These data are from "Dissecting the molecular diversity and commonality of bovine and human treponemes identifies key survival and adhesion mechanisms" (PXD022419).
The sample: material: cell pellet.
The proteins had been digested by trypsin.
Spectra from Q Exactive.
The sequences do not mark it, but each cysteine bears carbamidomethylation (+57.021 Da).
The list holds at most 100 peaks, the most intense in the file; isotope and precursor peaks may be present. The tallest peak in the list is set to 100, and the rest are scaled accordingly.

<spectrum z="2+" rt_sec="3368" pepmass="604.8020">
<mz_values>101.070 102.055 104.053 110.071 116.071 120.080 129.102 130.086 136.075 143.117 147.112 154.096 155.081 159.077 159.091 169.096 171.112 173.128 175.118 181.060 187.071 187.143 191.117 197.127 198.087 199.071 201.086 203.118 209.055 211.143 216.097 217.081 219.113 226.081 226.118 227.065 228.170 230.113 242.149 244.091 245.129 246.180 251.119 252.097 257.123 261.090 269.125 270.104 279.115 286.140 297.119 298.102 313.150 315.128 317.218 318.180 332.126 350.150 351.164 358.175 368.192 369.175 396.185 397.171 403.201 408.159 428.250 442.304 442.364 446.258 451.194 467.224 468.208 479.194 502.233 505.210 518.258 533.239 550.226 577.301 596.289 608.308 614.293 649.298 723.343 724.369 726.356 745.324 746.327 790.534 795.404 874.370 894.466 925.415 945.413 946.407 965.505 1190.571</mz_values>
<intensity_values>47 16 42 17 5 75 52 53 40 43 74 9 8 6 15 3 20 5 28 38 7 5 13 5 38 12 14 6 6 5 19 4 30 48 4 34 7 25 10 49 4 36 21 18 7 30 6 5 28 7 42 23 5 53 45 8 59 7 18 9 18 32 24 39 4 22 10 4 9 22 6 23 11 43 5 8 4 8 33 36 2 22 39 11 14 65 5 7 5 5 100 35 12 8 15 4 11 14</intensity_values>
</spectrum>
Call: QDAVAFMEAVK, confident
Modified residues: none
Molecular formula: C53H85N13O17S
Monoisotopic mass: 1207.5907 Da
Matched intensity: 73%
Bond coverage: 9 of 10
Assignments: a1 101.070 | immonium E 102.055 | immonium M 104.053 | immonium F 120.080 | y1-H2O 129.102 | y1-NH3 130.086 | int AV-CO 143.117 | y1 147.112 | int DA-CO 159.077 | int AV 171.112 | int DA 187.071 | int AF-CO 191.117 | int EA 201.086 | a2 216.097 | int AF 219.113 | b2-H2O 226.081 | b2-NH3 227.065 | y2-H2O 228.170 | int AVA 242.149 | b2 244.091 | y2 246.180 | int FM-CO 251.119 | int ME 261.090 | int FM 279.115 | int DAV 286.140 | b3-H2O 297.119 | b3-NH3 298.102 | b3 315.128 | y3 317.218 | int VAF 318.180 | int MEA 332.126 | int AFM 350.150 | b4-H2O 396.185 | b4-NH3 397.171 | int FME 408.159 | y4-H2O 428.250 | y4 446.258 | b5-H2O 467.224 | b5-NH3 468.208 | int AFME 479.194 | y5 577.301 | precursor-NH3^2 596.289 | b6-H2O 614.293 | y6 724.369 | b7-H2O 745.324 | b7-H2O M+1 746.327 | y7 795.404 | b8-H2O 874.370 | y8 894.466 | b9-H2O 945.413 | y9 965.505